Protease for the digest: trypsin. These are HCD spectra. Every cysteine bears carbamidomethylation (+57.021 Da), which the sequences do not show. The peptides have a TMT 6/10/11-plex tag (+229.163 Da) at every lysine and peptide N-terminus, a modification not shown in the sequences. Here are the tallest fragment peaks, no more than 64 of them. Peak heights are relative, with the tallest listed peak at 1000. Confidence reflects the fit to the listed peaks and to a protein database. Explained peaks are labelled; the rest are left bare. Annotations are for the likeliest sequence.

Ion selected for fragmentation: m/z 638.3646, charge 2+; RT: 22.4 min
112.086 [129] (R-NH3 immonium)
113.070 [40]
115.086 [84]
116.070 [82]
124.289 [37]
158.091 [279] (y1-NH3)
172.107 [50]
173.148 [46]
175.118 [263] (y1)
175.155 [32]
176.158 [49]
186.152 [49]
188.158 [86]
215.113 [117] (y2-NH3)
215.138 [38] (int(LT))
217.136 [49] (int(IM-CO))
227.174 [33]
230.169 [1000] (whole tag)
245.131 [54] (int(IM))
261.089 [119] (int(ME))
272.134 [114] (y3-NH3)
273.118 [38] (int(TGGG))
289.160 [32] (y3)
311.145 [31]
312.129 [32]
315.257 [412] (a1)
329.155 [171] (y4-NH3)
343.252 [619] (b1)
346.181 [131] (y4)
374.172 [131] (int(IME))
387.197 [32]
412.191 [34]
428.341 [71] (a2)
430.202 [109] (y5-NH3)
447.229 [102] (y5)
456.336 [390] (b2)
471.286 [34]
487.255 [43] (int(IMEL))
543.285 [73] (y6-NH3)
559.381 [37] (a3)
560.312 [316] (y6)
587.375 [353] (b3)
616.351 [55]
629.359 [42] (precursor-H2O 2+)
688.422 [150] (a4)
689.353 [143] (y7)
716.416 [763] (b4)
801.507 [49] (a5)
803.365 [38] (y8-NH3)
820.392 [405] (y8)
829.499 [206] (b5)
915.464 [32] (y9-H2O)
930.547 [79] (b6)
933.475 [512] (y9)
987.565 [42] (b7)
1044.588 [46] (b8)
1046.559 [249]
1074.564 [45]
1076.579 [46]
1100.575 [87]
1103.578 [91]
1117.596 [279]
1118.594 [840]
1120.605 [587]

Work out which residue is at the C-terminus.
R (arginine).

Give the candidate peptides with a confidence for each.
{"LIMELTGGGR": "near certain"}

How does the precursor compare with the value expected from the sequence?
Using the theoretical m/z of 638.3683, one obtains an error of -5.7 ppm.

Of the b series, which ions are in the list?
b1, b2, b3, b4, b5, b6, b7 and b8.